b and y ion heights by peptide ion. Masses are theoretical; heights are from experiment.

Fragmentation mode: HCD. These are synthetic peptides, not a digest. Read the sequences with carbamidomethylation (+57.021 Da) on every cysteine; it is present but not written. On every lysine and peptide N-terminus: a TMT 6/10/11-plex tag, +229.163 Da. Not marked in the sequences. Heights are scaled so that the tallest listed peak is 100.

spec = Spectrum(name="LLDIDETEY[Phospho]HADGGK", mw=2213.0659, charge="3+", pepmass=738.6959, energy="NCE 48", mzs=np.array([343.25, 376.28, 407.22, 433.30, 456.34, 490.32, 571.37, 605.35, 676.38, 684.45, 799.48, 813.44, 928.52, 1029.57, 1158.61]), intensities=np.array([45, 30, 5, 7, 23, 53, 100, 31, 30, 17, 47, 3, 15, 3, 5]), ion=["b1", "y1", "y6++", "y2", "b2", "y3", "b3", "y4", "y5", "b4", "b5", "y6", "b6", "b7", "b8"])

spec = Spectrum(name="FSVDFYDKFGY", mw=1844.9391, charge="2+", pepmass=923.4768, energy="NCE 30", mzs=np.array([377.24, 464.27, 563.34, 678.37, 730.89, 743.43, 804.43, 825.43, 832.94, 858.46, 988.50, 1021.52, 1103.52, 1168.59, 1283.61, 1382.68, 1469.71]), intensities=np.array([43, 27, 20, 84, 53, 100, 52, 14, 99, 17, 10, 17, 64, 41, 12, 5, 8]), ion=["b1", "b2", "b3", "b4", "b8++", "y4", "b9++", "b5", "b10++", "y5", "b6", "y6", "b7", "y7", "y8", "y9", "y10"])

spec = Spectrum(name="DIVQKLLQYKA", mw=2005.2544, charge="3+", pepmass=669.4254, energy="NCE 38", mzs=np.array([345.20, 447.31, 458.28, 521.84, 557.35, 578.38, 610.38, 634.92, 685.41, 698.95, 725.46, 738.43, 775.00, 780.48, 851.52, 964.60]), intensities=np.array([100, 48, 47, 69, 38, 87, 48, 65, 20, 57, 27, 48, 20, 18, 41, 20]), ion=["b1", "y2", "b2", "b5++", "b3", "b6++", "y3", "b7++", "b4", "b8++", "y8++", "y4", "y9++", "b9++", "y5", "y6"])

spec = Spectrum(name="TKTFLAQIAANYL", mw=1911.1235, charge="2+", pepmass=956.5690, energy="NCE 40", mzs=np.array([295.17, 331.22, 560.86, 624.89, 681.43, 688.48, 716.95, 752.47, 789.52, 936.59, 1049.68, 1120.71, 1248.77, 1361.86]), intensities=np.array([5, 2, 51, 100, 16, 5, 10, 2, 5, 8, 10, 12, 9, 1]), ion=["y2", "b1", "b6++", "b7++", "b8++", "b2", "b9++", "b10++", "b3", "b4", "b5", "b6", "b7", "b8"])

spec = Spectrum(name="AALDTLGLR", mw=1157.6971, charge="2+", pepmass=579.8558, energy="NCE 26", mzs=np.array([175.12, 288.20, 301.21, 559.36, 600.36, 701.40, 787.47, 814.49, 858.50, 871.51, 984.59]), intensities=np.array([34, 12, 15, 100, 96, 15, 9, 14, 12, 26, 19]), ion=["y1", "y2", "b1", "y5", "b4", "b5", "y7", "b6", "y8", "b7", "b8"])

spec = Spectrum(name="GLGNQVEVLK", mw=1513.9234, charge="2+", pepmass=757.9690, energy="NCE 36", mzs=np.array([287.19, 376.28, 400.28, 457.30, 489.36, 571.34, 588.43, 699.40, 717.47, 798.47, 816.54, 927.51, 944.60, 1026.58, 1058.64, 1115.66, 1139.66, 1228.75]), intensities=np.array([36, 100, 41, 20, 65, 34, 51, 70, 66, 47, 41, 100, 14, 70, 11, 37, 45, 11]), ion=["b1", "y1", "b2", "b3", "y2", "b4", "y3", "b5", "y4", "b6", "y5", "b7", "y6", "b8", "y7", "y8", "b9", "y9"])

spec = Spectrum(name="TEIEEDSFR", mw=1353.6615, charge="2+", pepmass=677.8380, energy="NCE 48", mzs=np.array([175.12, 322.19, 331.22, 409.22, 460.26, 524.25, 573.34, 653.29, 702.39, 782.33, 831.43, 895.42, 946.46]), intensities=np.array([100, 14, 28, 84, 74, 10, 24, 7, 20, 2, 6, 4, 11]), ion=["y1", "y2", "b1", "y3", "b2", "y4", "b3", "y5", "b4", "y6", "b5", "y7", "b6"])

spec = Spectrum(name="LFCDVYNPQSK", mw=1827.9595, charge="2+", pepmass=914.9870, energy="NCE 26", mzs=np.array([343.25, 376.28, 463.31, 490.32, 650.35, 688.42, 765.38, 802.46, 864.45, 965.53, 1027.51, 1064.59, 1141.55, 1179.62, 1339.65, 1366.67, 1453.70, 1486.72]), intensities=np.array([42, 27, 23, 25, 11, 100, 77, 35, 29, 34, 34, 49, 72, 16, 23, 14, 9, 29]), ion=["b1", "y1", "y2", "b2", "b3", "y4", "b4", "y5", "b5", "y6", "b6", "y7", "b7", "y8", "y9", "b9", "b10", "y10"])

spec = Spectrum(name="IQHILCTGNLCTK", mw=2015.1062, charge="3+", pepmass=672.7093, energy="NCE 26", mzs=np.array([304.69, 319.18, 343.25, 361.23, 375.72, 376.28, 417.77, 432.74, 471.31, 477.32, 497.79, 511.78, 548.31, 576.82, 591.79, 608.37, 633.84, 637.35, 648.34, 690.39, 721.46, 750.44, 770.40, 820.93, 834.54, 864.48, 921.50, 994.57, 1022.55, 1095.62, 1152.64, 1182.58, 1266.68, 1295.66, 1379.77]), intensities=np.array([30, 9, 3, 49, 5, 23, 43, 3, 5, 47, 34, 5, 14, 20, 8, 37, 91, 100, 9, 67, 25, 28, 10, 3, 20, 18, 30, 7, 23, 2, 5, 21, 5, 11, 3]), ion=["b3++", "y3++", "b1", "b4++", "y4++", "y1", "b5++", "y5++", "b2", "y2", "b6++", "y7++", "b7++", "b8++", "y8++", "b3", "b9++", "y3", "y9++", "b10++", "b4", "y4", "b11++", "b12++", "b5", "y5", "y6", "b6", "y7", "b7", "b8", "y8", "b9", "y9", "b10"])

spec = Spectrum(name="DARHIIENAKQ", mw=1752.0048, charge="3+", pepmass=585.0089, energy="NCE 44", mzs=np.array([147.08, 286.67, 345.20, 355.20, 411.74, 416.23, 468.28, 504.33, 532.81, 572.34, 575.37, 589.83, 625.35, 689.41, 704.91, 709.39, 818.46, 822.48, 931.54, 935.56, 1064.60, 1178.65, 1249.69]), intensities=np.array([31, 28, 100, 40, 31, 23, 13, 35, 33, 37, 25, 46, 10, 28, 31, 11, 31, 7, 22, 4, 7, 10, 5]), ion=["y1", "b3++", "b1", "b4++", "b5++", "b2", "b6++", "y2", "b7++", "b3", "y3", "b8++", "b9++", "y4", "y10++", "b4", "y5", "b5", "y6", "b6", "b7", "b8", "b9"])

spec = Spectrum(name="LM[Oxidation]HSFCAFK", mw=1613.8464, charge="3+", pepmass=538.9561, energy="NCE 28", mzs=np.array([262.18, 314.18, 343.25, 357.69, 376.28, 377.71, 431.23, 451.24, 490.29, 494.76, 511.24, 523.34, 546.76, 594.38, 620.30, 627.35, 714.38, 754.41, 861.45, 901.48, 988.51]), intensities=np.array([5, 32, 3, 78, 54, 24, 33, 9, 13, 3, 54, 100, 36, 92, 3, 21, 12, 79, 7, 32, 6]), ion=["y2++", "b3++", "b1", "b4++", "y1", "y4++", "b5++", "y5++", "b2", "y6++", "b6++", "y2", "b7++", "y3", "b8++", "b3", "b4", "y4", "b5", "y5", "y6"])